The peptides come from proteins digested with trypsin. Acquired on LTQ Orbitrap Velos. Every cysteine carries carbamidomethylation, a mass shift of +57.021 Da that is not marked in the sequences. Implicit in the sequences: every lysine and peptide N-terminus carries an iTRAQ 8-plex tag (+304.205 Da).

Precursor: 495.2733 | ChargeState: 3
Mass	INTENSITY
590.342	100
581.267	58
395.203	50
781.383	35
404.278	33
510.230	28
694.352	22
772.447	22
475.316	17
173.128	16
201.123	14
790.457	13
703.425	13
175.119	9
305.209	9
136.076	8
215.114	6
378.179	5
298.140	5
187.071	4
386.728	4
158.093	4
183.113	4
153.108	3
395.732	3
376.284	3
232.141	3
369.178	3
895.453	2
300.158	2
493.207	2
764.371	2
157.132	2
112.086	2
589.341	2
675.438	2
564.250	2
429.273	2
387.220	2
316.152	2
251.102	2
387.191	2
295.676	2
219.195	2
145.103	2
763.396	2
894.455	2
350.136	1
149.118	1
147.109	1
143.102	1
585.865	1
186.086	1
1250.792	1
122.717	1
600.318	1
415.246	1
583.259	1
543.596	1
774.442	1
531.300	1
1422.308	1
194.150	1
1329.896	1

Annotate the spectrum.
175.119 -> y1; 232.141 -> y2; 395.203 -> y3; 510.230 -> y4; 581.267 -> y5; 694.352 -> y6; 781.383 -> y7; 894.455 -> y8; 404.278 -> b1; 475.316 -> b2; 590.342 -> b3; 703.425 -> b4; 790.457 -> b5; 158.093 -> y1-NH3; 215.114 -> y2-NH3; 378.179 -> y3-NH3; 493.207 -> y4-NH3; 564.250 -> y5-NH3; 772.447 -> b5-H2O; 376.284 -> a1; 675.438 -> a4; 173.128 -> IS-CO internal; 183.113 -> IS-H2O internal; 187.071 -> AD internal; 201.123 -> IS internal; 298.140 -> DIS-H2O internal; 316.152 -> DIS internal; 350.136 -> ADY internal; 112.086 -> imm. R-NH3; 136.076 -> imm. Y

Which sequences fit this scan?
VADISLADYGR (confidence 0.99)